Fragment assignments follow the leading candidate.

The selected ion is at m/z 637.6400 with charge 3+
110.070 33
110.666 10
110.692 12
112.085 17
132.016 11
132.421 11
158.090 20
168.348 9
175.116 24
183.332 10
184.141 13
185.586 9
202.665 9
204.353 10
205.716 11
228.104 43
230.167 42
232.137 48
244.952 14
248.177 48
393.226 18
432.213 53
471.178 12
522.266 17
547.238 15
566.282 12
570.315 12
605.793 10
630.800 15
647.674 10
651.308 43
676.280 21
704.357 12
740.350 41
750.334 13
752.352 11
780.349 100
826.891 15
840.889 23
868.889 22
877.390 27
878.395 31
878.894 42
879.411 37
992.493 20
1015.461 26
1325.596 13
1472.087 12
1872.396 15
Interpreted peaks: y1 at 175.116 | y2 at 232.137 | y4 at 432.213 | y5 at 547.238 | y6 at 676.280 | y10^2 at 566.282 | y11^2 at 630.800 | b1 at 393.226 | b2 at 522.266 | b3 at 651.308 | b4 at 780.349 | b5 at 879.411 | b6 at 992.493 | b10^2 at 740.350 | y1-NH3 at 158.090 | y9-NH3 at 1015.461 | a4 at 752.352 | imm(R-NH3) at 112.085 | tag ion at 230.167
Best match: (+229.16)-YEEEVLSREDAEGR, 99%
Modifications: a TMT 6/10/11-plex tag on the N-terminus
Elemental formula: C77[13C]4H128N21[15N]O31
Intensity explained: 52%
Source protein: Neurofilament light polypeptide (Nefl, P08551)
Residues: 178-191
Residues the ladder does not order: S7-R8, A11-E12

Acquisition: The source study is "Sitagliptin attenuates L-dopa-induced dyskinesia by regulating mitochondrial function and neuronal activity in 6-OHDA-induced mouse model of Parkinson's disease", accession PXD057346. The sample originates from Mus musculus. Recorded for this sample: run type: fraction series; material: striatum; mixed conditions: vehicle + L-dopa and sitagliptin + L-dopa; fraction: fraction 07. The digest was prepared with trypsin. Setup: Orbitrap Exploris 240, HCD.